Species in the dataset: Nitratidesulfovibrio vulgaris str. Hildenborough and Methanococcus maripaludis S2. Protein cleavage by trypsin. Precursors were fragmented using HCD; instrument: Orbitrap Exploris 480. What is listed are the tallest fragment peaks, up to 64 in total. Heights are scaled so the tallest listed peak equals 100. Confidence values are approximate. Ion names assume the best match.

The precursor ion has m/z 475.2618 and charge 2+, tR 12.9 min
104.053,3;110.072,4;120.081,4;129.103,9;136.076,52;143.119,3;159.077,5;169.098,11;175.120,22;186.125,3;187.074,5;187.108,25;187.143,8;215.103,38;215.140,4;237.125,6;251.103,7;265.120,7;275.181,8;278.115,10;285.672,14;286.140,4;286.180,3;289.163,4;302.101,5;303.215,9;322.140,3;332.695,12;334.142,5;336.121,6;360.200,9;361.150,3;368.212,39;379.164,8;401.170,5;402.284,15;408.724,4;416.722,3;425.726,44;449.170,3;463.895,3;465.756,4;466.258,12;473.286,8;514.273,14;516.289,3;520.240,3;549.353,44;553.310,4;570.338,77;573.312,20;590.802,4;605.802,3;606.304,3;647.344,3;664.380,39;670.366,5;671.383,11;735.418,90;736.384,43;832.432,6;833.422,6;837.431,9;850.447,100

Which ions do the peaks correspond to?
- 175.120: y1
- 303.215: y2
- 402.284: y3
- 549.353: y4
- 275.181: y4++
- 664.380: y5
- 332.695: y5++
- 735.418: y6
- 368.212: y6++
- 850.447: y7
- 425.726: y7++
- 215.103: b2
- 286.140: b3
- 401.170: b4
- 832.432: y7-H2O
- 833.422: y7-NH3
- 416.722: y7-H2O++
- 187.108: a2
- 466.258: p-H2O++
- 159.077: internal DA-CO
- 187.074: internal DA
- 302.101: internal DAD
- 334.142: internal ADF
- 449.170: internal DADF
- 120.081: immonium F

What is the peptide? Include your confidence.
VDADFVKR
Confidence: 0.99

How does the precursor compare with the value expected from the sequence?
Calculated m/z: 475.2587; error: +6.5 ppm.

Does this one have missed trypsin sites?
1, on the C-terminal side of K7.